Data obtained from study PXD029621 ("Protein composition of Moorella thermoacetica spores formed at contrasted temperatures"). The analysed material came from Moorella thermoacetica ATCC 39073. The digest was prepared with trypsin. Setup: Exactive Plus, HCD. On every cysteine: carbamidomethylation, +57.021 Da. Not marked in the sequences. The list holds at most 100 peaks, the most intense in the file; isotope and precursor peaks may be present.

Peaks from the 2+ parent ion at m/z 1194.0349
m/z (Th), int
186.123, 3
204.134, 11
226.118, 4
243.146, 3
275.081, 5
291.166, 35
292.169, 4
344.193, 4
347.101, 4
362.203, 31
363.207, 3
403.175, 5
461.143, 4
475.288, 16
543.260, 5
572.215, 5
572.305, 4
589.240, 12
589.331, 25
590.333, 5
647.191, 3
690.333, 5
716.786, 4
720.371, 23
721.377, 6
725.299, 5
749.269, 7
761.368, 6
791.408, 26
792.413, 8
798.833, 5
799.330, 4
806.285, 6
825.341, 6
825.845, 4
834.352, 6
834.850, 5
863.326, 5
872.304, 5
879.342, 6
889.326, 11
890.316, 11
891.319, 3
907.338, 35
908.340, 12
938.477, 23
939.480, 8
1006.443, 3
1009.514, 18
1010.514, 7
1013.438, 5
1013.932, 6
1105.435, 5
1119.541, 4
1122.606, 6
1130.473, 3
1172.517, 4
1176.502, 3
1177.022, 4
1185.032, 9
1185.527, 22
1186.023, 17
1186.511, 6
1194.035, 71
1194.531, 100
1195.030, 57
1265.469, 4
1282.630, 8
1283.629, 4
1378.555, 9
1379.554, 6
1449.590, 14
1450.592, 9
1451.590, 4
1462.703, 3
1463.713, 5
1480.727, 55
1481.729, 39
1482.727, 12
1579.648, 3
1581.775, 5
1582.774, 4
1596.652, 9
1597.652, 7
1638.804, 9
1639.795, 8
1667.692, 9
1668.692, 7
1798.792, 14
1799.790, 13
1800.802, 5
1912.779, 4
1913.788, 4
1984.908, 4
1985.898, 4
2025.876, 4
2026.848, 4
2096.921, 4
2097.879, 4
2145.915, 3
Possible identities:
1) KNCGECGTPTCLAFAMNLASGK: 99%
Modified residues: only the fixed ones
Calculated monoisotopic mass: 2386.0538 Da
Error: +0.6 ppm
Precursor neutral mass: 2386.055 Da
Residues whose order the peaks leave open: K1-N2, G4-E5, P9-T10, G21-K22
Annotated peaks: 186.123 (y2-H2O) | 204.134 (y2) | 226.118 (b2-NH3) | 243.146 (b2) | 275.081 (int NC) | 291.166 (y3) | 292.169 (y3 isotope) | 344.193 (y4-H2O) | 347.101 (int CGE) | 362.203 (y4) | 363.207 (y4 isotope) | 403.175 (b3) | 461.143 (int NCGE) | 475.288 (y5) | 543.260 (int PTCLA) | 572.215 (b5-NH3) | 572.305 (y6-NH3) | 589.240 (b5) | 589.331 (y6) | 590.333 (y6 isotope) | 716.786 (b13-NH3++) | 720.371 (y7) | 721.377 (y7 isotope) | 725.299 (b13++) | 749.269 (b6) | 791.408 (y8) | 792.413 (y8 isotope) | 798.833 (b14++) | 799.330 (b14++ isotope) | 806.285 (b7) | 825.341 (b15-H2O++) | 825.845 (b15-H2O++ isotope) | 834.352 (b15++) | 834.850 (b15++ isotope) | 879.342 (a8) | 889.326 (b8-H2O) | 890.316 (b8-NH3) | 891.319 (b8-NH3 isotope) | 907.338 (b8) | 908.340 (b8 isotope) | 938.477 (y9) | 939.480 (y9 isotope) | 1009.514 (y10) | 1010.514 (y10 isotope) | 1013.438 (b18++) | 1013.932 (b18++ isotope) | 1105.435 (b10) | 1122.606 (y11) | 1185.032 (prec-H2O++) | 1185.527 (prec-NH3++) | 1186.023 (prec-NH3++ isotope) | 1194.035 (prec++) | 1194.531 (prec++ isotope) | 1195.030 (prec++ 2nd isotope) | 1265.469 (b11) | 1282.630 (y12) | 1283.629 (y12 isotope) | 1378.555 (b12) | 1379.554 (b12 isotope) | 1449.590 (b13) | 1450.592 (b13 isotope) | 1451.590 (b13 2nd isotope) | 1463.713 (y14-NH3) | 1480.727 (y14) | 1481.729 (y14 isotope) | 1482.727 (y14 2nd isotope) | 1581.775 (y15) | 1582.774 (y15 isotope) | 1596.652 (b14) | 1597.652 (b14 isotope) | 1638.804 (y16) | 1639.795 (y16 isotope) | 1667.692 (b15) | 1668.692 (b15 isotope) | 1912.779 (b17) | 1913.788 (b17 isotope) | 1984.908 (y19) | 1985.898 (y19 isotope) | 2025.876 (b18)